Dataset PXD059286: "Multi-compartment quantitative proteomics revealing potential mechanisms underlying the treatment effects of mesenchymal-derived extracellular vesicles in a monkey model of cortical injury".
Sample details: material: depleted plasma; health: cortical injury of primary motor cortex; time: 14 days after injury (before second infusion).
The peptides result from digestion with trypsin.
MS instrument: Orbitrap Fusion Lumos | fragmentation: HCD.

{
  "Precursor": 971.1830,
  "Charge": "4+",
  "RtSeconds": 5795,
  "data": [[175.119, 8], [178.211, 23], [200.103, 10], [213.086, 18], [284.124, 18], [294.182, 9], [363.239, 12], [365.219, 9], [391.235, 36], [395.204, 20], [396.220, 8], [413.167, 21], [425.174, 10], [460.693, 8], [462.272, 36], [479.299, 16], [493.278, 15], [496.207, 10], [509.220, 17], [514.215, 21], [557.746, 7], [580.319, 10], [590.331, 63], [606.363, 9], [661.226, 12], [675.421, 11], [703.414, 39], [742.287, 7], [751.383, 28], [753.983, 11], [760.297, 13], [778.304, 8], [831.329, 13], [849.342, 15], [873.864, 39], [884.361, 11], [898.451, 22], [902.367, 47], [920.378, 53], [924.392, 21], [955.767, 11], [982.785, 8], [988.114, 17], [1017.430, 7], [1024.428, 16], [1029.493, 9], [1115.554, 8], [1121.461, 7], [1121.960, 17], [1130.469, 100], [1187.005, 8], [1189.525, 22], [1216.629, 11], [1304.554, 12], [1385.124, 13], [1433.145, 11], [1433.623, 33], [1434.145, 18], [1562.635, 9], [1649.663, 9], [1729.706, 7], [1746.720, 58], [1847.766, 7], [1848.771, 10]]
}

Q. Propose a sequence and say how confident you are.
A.
#1 C(cam)SGTEGSVAAPPPVAQLPDAETPSEEDC(cam)MFGNGKGYR (0.99)

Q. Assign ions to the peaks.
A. 175.119 y1, 200.103 internal-AQ, 213.086 internal-PD, 284.124 internal-PDA, 294.182 internal-PPV, 365.219 internal-PPVA, 391.235 internal-PPPV, 395.204 y3, 413.167 internal-PDAE, 462.272 internal-PPPVA, 493.278 internal-PPVAQ, 514.215 internal-PDAET, 580.319 y5, 590.331 internal-PPPVAQ, 606.363 internal-PPVAQL, 661.226 b7-H2O, 751.383 y7, 753.983 y20+++, 760.297 b8-H2O, 778.304 b8, 831.329 b9-H2O, 849.342 b9, 873.864 y15++, 898.451 y8, 902.367 b10-H2O, 920.378 b10, 924.392 y16++, 955.767 y26+++, 988.114 y27+++, 1017.430 b11, 1024.428 y18++, 1029.493 y9, 1121.461 y20-H2O++, 1121.960 y20-NH3++, 1130.469 y20++, 1187.005 y21++, 1189.525 y10, 1304.554 y11, 1433.145 y26++, 1562.635 y13, 1649.663 y14, 1729.706 y15-NH3, 1746.720 y15, 1847.766 y16, 1848.771 y16 isotope

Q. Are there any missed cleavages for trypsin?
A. Total missed: 1 (after K34).

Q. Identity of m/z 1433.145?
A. The ion y26++ gives the peak at m/z 1433.145; it corresponds to the last 26 residues (PPVAQLPDAETPSEEDCMFGNGKGYR), charge 2+.

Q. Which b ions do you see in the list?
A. b8, b9, b10 and b11.

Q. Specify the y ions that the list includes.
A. y1, y3, y5, y7, y8, y9, y10, y11, y13, y14, y15, y16, y18, y20, y21, y26 and y27.